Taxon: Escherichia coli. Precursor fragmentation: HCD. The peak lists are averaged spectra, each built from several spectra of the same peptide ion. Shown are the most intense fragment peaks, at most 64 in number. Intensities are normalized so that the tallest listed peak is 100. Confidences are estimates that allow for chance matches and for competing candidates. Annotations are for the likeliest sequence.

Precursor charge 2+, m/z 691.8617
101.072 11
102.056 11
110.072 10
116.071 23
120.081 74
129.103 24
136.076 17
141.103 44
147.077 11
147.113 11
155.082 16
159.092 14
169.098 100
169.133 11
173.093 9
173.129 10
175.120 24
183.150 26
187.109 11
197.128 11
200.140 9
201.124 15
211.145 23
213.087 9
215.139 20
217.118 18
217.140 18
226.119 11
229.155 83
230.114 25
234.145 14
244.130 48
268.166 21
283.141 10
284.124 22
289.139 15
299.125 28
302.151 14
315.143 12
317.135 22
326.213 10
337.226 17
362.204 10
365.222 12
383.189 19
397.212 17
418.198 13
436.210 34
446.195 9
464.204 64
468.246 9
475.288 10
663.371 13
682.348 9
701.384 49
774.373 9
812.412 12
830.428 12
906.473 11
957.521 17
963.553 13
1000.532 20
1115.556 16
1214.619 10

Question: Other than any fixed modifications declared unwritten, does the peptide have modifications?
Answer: The answer is no.

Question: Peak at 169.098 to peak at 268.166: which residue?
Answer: The match is valine (V): gap 99.068, residue mass 99.068.

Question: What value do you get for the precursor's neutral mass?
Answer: Taking the proton mass 1.00728 off the m/z and then multiplying by 2 gives 1381.709 Da.

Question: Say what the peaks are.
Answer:
- y1 +K, 147.113
- y2 +S, 234.145
- y3 +Q, 362.204
- y4 +L, 475.288
- y6 +PE, 701.384
- y7 +E, 830.428
- y9 +GI, 1000.532
- y10 +D, 1115.556
- y11 +V, 1214.619
- b2 +PA, 169.098
- b3 +V, 268.166
- b4 +D, 383.189
- b7 +GIE, 682.348
- y1-18, 129.103
- y2-17, 217.118
- y7-18, 812.412
- a2, 141.103
- int GIEP, 397.212
- int PELQ, 468.246
- immonium Q, 101.072
- immonium E, 102.056

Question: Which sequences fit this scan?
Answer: PAVDGIEPELQSK
Probability: 99%

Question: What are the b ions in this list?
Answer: b2, b3, b4 and b7.

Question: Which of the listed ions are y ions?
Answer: y1, y2, y3, y4, y6, y7, y9, y10 and y11.

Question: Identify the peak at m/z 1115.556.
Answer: m/z 1115.556 is y10: the last 10 residues (DGIEPELQSK), charge 1+.